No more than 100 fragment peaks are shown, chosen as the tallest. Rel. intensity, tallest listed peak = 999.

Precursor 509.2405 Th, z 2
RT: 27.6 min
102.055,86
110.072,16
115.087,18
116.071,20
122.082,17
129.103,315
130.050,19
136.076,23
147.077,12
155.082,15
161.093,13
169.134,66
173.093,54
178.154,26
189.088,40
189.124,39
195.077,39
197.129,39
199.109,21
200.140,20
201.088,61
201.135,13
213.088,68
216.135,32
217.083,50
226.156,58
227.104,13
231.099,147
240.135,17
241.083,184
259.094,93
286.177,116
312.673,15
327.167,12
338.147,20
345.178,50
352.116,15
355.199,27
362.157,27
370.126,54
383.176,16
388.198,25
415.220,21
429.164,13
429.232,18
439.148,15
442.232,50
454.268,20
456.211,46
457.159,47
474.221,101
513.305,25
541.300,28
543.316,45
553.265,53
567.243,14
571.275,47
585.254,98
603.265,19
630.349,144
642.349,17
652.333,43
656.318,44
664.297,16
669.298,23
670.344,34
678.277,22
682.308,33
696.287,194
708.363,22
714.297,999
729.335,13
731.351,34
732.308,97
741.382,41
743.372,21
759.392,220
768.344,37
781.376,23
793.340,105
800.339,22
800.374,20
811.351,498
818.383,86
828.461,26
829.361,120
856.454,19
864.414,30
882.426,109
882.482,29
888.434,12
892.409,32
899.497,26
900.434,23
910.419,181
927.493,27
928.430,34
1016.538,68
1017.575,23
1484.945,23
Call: EEESKEPVA
Probability correct: 0.99
Mods: none
Molecular formula: C42H68N10O19
Share of listed intensity explained: 61%
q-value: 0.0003
Protein match: Methylosome subunit pICln (CLNS1A, P54105)
Position in protein: 87-95
Species: Homo sapiens
Neutral mass: 1016.466 Da
Order not fixed by the main ion series: none
What each peak is:
189.124	y(2)+
286.177	y(3)+
415.220	y(4)+
543.316	y(5)+
630.349	y(6)+
759.392	y(7)+
888.434	y(8)+
259.094	b(2)+
603.265	b(5)+
732.308	b(6)+
829.361	b(7)+
928.430	b(8)+
741.382	y(7)-H2O+
241.083	b(2)-H2O+
370.126	b(3)-H2O+
457.159	b(4)-H2O+
585.254	b(5)-H2O+
714.297	b(6)-H2O+
811.351	b(7)-H2O+
910.419	b(8)-H2O+
102.055	a(1)+
231.099	a(2)+
900.434	a(8)+
169.134	int(PV-CO)
189.088	int(ES-CO)
197.129	int(PV)
199.109	int(EP-CO)
216.135	int(SK)
217.083	int(ES)
227.104	int(EP)
327.167	int(ESK-H2O)
345.178	int(ESK)
355.199	int(KEP)
442.232	int(SKEP)
454.268	int(KEPV)
474.221	int(EESK)

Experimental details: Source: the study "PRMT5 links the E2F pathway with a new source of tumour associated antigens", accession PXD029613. Organism(s): Homo sapiens. Experimental condition: strain: HCT116; material: colon cancer cells. Measurement was carried out with no protease digestion. MS/MS acquired on Orbitrap Fusion Lumos.